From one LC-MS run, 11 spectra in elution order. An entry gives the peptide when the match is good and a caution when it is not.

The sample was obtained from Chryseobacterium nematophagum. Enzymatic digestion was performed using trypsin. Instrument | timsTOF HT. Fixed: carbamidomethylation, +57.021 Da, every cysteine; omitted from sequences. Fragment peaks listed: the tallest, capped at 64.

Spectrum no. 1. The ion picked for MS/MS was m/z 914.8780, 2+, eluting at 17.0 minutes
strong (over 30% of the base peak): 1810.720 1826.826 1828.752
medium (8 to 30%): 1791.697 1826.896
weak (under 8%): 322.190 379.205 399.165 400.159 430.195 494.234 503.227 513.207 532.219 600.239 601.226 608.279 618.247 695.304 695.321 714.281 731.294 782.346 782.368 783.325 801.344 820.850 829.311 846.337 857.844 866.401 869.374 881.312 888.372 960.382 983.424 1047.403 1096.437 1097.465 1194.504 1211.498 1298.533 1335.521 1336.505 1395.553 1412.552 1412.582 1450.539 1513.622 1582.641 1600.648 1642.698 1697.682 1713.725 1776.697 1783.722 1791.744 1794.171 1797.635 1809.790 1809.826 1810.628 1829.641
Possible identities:
  NNSTNSNNNSSSNN(+0.98)GFR: 98%
Assigned peaks: {"322.190": "y2", "379.205": "y3", "399.165": "b4-H2O", "494.234": "y4", "513.207": "b5-H2O", "600.239": "b6-H2O", "601.226": "b6-NH3", "608.279": "y5", "618.247": "b6", "695.304": "y6", "714.281": "b7-H2O", "782.346": "y7", "829.311": "b8-NH3", "846.337": "b8", "857.844": "y16²⁺", "869.374": "y8", "960.382": "b9", "983.424": "y9", "1047.403": "b10", "1097.465": "y10", "1211.498": "y11", "1298.533": "y12", "1335.521": "b13", "1395.553": "y13-NH3", "1412.582": "y13", "1450.539": "b14", "1513.622": "y14", "1582.641": "y15-H2O", "1600.648": "y15", "1697.682": "y16-NH3", "1828.752": "precursor"}

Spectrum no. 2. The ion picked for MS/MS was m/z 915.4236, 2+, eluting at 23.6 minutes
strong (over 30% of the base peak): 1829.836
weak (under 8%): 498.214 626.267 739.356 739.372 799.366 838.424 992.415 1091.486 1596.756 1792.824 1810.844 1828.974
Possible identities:
  TMGHAGAIVGGDEDTAQ(+0.98)AK: 75%
Assigned peaks: {"498.214": "b5", "626.267": "b7", "739.356": "b8", "838.424": "b9", "992.415": "y10", "1091.486": "y11", "1829.836": "precursor"}

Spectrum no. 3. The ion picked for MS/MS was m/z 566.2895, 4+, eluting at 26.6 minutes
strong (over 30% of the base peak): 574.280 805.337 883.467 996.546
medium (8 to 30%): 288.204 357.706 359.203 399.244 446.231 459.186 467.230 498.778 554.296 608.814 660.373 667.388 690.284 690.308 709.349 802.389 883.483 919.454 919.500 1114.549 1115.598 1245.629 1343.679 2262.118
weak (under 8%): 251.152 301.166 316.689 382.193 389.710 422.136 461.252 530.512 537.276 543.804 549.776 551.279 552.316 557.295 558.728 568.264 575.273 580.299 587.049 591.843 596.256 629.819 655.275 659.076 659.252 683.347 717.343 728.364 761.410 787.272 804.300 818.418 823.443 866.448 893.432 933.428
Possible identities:
  RGGKPYMEPVTLKDDN(+0.98)GEVR: 80%
Assigned peaks: {"399.244": "b4", "549.776": "b10-NH3²⁺", "574.280": "y10²⁺", "575.273": "y5", "608.814": "b11²⁺", "690.308": "y6", "728.364": "y13-NH3²⁺", "802.389": "y14²⁺", "805.337": "y7", "893.432": "b16-NH3²⁺", "919.454": "b8", "933.428": "y8", "1343.679": "y12", "2262.118": "precursor"}

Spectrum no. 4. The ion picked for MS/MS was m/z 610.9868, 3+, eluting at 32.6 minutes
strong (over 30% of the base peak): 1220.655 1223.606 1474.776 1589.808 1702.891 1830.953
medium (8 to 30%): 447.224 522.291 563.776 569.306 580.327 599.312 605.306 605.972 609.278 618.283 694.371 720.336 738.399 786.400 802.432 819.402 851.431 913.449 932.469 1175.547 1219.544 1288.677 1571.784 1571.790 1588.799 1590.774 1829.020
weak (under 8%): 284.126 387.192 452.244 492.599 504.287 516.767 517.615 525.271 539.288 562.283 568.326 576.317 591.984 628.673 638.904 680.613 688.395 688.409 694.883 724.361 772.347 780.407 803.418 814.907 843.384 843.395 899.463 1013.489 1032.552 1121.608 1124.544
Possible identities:
  GALDSVEKVQ(+0.98)DLKNEGK: 98%
Assigned peaks: {"447.224": "y4", "525.271": "b6-H2O", "563.776": "b11-NH3²⁺", "580.327": "y10²⁺", "591.984": "y16³⁺", "605.306": "precursor-NH3³⁺", "688.395": "y6", "694.371": "y12²⁺", "786.400": "y7-NH3", "803.418": "y7", "932.469": "y8", "1288.677": "y11", "1474.776": "y13", "1571.790": "y14-H2O", "1589.808": "y14", "1702.891": "y15", "1830.953": "precursor"}

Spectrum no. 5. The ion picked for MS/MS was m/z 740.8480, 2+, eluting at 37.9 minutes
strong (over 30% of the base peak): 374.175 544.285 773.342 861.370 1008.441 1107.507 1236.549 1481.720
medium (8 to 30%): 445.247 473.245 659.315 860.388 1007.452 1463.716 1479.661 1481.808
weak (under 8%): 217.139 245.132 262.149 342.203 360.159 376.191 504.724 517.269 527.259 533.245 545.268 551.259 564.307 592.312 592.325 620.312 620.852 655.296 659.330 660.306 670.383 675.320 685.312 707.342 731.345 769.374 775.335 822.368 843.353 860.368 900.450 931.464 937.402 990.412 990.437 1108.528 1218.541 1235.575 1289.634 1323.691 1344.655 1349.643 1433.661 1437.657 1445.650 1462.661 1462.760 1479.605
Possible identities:
  MIEVFSN(+0.98)DPANSR: 95%
Assigned peaks: {"217.139": "a2", "245.132": "b2", "262.149": "y2", "342.203": "internal IEV", "374.175": "b3", "376.191": "y3", "445.247": "a4", "473.245": "b4", "504.724": "y9²⁺", "527.259": "y5-NH3", "544.285": "y5", "620.312": "b5", "659.315": "y6", "675.320": "y12²⁺", "707.342": "b6", "822.368": "b7", "843.353": "y8-H2O", "861.370": "y8", "937.402": "b8", "990.437": "y9-H2O", "1008.441": "y9", "1107.507": "y10", "1218.541": "y11-H2O", "1236.549": "y11", "1349.643": "y12"}

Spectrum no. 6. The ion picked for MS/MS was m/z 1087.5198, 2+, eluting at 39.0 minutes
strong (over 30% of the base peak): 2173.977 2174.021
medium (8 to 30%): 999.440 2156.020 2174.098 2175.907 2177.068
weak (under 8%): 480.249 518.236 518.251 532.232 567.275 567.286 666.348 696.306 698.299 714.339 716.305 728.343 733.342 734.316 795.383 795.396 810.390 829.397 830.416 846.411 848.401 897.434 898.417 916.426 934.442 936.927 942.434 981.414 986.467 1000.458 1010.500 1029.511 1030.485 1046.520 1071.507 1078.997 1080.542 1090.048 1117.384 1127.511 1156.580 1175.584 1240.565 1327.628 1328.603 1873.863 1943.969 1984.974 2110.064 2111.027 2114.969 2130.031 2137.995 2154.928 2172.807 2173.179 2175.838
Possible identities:
  TTVTDN(+0.98)TLSLQGM(+15.99)EVSMTTK: 95%
Assigned peaks: {"480.249": "y4", "518.251": "b5", "567.286": "y5", "666.348": "y6", "716.305": "b7-H2O", "734.316": "b7", "795.396": "y7", "829.397": "b8-H2O", "916.426": "b9-H2O", "934.442": "b9", "936.927": "y17²⁺", "942.434": "y8", "986.467": "y18²⁺", "999.440": "y9", "1029.511": "b10-H2O", "1030.485": "b10-NH3", "1078.997": "precursor-NH3²⁺", "1127.511": "y10", "1175.584": "b11", "1327.628": "y12", "2174.021": "precursor"}

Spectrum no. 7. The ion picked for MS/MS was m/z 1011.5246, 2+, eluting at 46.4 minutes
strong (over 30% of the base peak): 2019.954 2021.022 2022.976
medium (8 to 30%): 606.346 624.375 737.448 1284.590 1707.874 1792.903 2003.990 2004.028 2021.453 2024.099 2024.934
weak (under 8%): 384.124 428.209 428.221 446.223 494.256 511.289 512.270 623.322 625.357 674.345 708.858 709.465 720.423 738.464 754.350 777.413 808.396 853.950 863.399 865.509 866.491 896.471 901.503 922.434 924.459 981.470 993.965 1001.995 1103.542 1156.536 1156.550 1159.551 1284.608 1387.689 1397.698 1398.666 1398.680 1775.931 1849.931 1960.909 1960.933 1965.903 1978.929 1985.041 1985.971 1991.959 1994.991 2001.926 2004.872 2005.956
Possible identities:
  LNSPVIIQFSNGGAAYNAGK at M+1: 60%
  LN(+0.98)SPVIIQFSNGGAAYNAGK: 25%
  LNSPVIIQ(+0.98)FSNGGAAYNAGK: 5%
Assigned peaks (top candidate): {"494.256": "b5-NH3", "511.289": "b5", "623.322": "y6", "624.375": "b6", "709.465": "a7", "720.423": "b7-NH3", "737.448": "b7", "808.396": "y9", "853.950": "y17²⁺", "865.509": "b8", "922.434": "y10", "1156.536": "y12", "1284.590": "y13", "1397.698": "y14", "1775.931": "y18-H2O"}

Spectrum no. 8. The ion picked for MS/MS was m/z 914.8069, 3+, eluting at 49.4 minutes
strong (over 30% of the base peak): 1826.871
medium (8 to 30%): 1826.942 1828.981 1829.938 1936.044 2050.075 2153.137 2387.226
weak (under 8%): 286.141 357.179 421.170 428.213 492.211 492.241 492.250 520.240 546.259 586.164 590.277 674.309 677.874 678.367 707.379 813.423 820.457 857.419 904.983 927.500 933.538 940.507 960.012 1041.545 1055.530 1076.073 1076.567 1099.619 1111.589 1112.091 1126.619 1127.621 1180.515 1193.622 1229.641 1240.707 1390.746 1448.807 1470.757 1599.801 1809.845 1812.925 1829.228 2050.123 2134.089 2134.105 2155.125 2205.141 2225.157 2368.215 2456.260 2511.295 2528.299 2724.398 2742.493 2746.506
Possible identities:
  VDAAYATN(+0.98)PNYITSDVIIIDKYPGK: 80%
  VDAAYATNPNYITSDVIIIDKYPGK at M+1: 5%
Assigned peaks (top candidate): {"286.141": "b3", "357.179": "b4", "492.250": "a5", "520.240": "b5", "674.309": "b7-H2O", "707.379": "y6", "820.457": "y7", "933.538": "y8", "960.012": "y17-NH3²⁺", "1076.567": "y19²⁺", "1112.091": "y20²⁺", "1193.622": "y21²⁺", "1448.807": "y13", "1809.845": "b17", "1936.044": "y17", "2134.105": "y19-H2O", "2205.141": "y20-H2O", "2368.215": "y21-H2O", "2511.295": "y23-NH3", "2528.299": "y23"}

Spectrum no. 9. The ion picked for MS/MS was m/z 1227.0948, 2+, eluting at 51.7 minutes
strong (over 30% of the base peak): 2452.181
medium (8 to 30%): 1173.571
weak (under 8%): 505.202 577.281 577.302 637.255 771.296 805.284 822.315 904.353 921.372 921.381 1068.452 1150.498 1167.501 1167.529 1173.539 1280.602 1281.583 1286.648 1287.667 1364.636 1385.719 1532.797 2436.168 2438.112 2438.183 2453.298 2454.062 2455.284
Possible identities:
  FNNQ(+0.98)MGEVFVLPQSELQENTK: 35%
  FN(+0.98)NQMGEVFVLPQSELQENTK: 25%
  FNN(+0.98)QMGEVFVLPQSELQENTK: 25%
Assigned peaks (top candidate): {"505.202": "b4", "805.284": "b7-NH3", "822.315": "b7", "904.353": "b8-NH3", "921.381": "b8", "1068.452": "b9", "1150.498": "b10-NH3", "1167.501": "b10", "1173.571": "y10", "1280.602": "b11", "1286.648": "y11", "1385.719": "y12", "1532.797": "y13"}

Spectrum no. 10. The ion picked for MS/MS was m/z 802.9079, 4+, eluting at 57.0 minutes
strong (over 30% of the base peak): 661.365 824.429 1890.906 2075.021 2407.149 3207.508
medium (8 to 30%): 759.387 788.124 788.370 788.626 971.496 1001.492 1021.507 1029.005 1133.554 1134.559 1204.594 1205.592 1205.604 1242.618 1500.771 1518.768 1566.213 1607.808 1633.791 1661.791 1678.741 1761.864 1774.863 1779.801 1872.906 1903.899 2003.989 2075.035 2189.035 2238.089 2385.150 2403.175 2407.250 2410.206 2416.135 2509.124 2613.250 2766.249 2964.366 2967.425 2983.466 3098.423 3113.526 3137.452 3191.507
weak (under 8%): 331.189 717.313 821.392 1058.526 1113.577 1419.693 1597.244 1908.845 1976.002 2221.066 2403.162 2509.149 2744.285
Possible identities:
  EGIHAQQKEPMIGVN(+0.98)QELAYFYPELFR: 35%
  EGIHAQQKEPMIGVNQELAYFYPELFR at M+1: 30%
  EGIHAQQKEPMIGVNQ(+0.98)ELAYFYPELFR: 20%
Assigned peaks (top candidate): {"331.189": "y5²⁺", "661.365": "y5", "824.429": "y6", "971.496": "y7", "1021.507": "b9", "1029.005": "b19-H2O²⁺", "1134.559": "y8", "1205.604": "y9", "1419.693": "b13", "1500.771": "b14-H2O", "1518.768": "b14", "1633.791": "b15", "1761.864": "b16", "1872.906": "b17-H2O", "1890.906": "b17", "2003.989": "b18", "2075.021": "b19", "2221.066": "b20-NH3", "2238.089": "b20", "2385.150": "b21"}

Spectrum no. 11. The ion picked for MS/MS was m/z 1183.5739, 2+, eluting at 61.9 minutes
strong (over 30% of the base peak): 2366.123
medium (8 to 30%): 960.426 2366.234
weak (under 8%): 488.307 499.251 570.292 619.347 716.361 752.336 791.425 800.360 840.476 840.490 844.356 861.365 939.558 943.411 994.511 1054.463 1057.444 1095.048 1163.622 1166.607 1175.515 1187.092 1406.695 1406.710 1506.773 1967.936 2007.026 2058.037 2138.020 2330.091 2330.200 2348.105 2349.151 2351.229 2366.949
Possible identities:
  LDGNVACMVN(+0.98)GAGLAMATMDIIK: 85%
Assigned peaks: {"488.307": "y4", "499.251": "b5", "570.292": "b6", "619.347": "y5", "791.425": "y7", "861.365": "b8", "943.411": "b9-NH3", "960.426": "b9", "1057.444": "b10-H2O", "1163.622": "y11", "1406.695": "y14", "2138.020": "y21", "2366.123": "precursor"}